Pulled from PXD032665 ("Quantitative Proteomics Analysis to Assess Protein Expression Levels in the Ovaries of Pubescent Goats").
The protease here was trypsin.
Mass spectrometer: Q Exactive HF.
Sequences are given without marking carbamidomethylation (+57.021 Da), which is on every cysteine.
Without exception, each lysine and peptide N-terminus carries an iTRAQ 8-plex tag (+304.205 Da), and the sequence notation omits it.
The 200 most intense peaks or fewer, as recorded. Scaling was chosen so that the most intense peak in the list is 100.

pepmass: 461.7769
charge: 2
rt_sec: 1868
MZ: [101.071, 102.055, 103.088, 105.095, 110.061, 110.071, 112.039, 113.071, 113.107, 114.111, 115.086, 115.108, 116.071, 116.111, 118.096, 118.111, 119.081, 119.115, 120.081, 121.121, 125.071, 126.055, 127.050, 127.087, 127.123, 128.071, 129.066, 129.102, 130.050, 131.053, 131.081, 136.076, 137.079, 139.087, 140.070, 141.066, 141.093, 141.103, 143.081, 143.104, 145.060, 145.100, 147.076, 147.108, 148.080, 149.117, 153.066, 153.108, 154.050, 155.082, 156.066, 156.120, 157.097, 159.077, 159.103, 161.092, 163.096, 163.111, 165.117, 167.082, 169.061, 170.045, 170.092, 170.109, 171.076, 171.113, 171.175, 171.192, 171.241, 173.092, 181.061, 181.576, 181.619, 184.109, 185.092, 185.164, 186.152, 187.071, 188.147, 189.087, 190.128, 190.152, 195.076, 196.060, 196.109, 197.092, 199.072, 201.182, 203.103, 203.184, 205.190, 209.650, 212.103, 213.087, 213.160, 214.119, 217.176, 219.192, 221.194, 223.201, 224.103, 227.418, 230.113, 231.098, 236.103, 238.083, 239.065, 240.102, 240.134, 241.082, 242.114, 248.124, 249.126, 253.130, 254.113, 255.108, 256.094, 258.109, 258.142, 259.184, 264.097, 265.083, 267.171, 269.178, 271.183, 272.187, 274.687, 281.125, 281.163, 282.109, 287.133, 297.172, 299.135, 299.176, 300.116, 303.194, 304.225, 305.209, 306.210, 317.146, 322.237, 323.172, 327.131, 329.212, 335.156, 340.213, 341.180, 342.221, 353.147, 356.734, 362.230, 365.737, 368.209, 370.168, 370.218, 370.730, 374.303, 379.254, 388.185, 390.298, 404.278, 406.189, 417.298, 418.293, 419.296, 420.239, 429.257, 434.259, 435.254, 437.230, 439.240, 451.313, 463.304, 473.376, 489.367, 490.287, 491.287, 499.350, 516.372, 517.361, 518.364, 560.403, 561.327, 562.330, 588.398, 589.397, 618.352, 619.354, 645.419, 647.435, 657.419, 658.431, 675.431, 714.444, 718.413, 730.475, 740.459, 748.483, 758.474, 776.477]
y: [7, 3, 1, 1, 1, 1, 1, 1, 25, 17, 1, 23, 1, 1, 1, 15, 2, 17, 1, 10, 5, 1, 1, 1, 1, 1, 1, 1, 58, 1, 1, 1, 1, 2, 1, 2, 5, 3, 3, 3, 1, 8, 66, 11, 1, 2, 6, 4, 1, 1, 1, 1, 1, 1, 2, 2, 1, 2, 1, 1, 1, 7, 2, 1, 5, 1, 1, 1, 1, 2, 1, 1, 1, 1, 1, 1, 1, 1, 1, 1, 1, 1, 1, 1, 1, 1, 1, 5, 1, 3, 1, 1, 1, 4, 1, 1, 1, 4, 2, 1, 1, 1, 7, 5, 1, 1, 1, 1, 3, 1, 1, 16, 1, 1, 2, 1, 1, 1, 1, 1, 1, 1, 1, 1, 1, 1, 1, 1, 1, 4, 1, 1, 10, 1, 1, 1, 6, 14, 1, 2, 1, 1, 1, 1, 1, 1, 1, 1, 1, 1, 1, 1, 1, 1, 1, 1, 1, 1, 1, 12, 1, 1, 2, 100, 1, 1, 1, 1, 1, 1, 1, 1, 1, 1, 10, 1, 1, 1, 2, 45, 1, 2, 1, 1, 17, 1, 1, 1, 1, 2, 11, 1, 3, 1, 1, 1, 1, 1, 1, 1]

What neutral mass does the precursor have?
M = (m/z − 1.00728) × 2 = 921.539 Da.

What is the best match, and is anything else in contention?
LAVSSAA, 0.85

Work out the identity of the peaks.
113.107 -> tag reporter | 114.111 -> tag reporter | 115.108 -> tag reporter | 116.111 -> tag reporter | 118.111 -> tag reporter | 119.115 -> tag reporter | 121.121 -> tag reporter | 143.081 -> y(2)-H2O | 161.092 -> y(2) | 230.113 -> y(3)-H2O | 240.134 -> int(AVS-H2O) | 248.124 -> y(3) | 249.126 -> y(3) iso1 | 258.142 -> int(AVS) | 305.209 -> intact tag | 306.210 -> intact tag iso1 | 317.146 -> y(4)-H2O | 335.156 -> y(4) | 390.298 -> a(1) | 418.293 -> b(1) | 419.296 -> b(1) iso1 | 560.403 -> a(3) | 588.398 -> b(3) | 589.397 -> b(3) iso1 | 647.435 -> a(4) | 657.419 -> b(4)-H2O | 675.431 -> b(4)

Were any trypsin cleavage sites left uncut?
Zero.

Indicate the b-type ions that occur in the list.
b1, b3 and b4.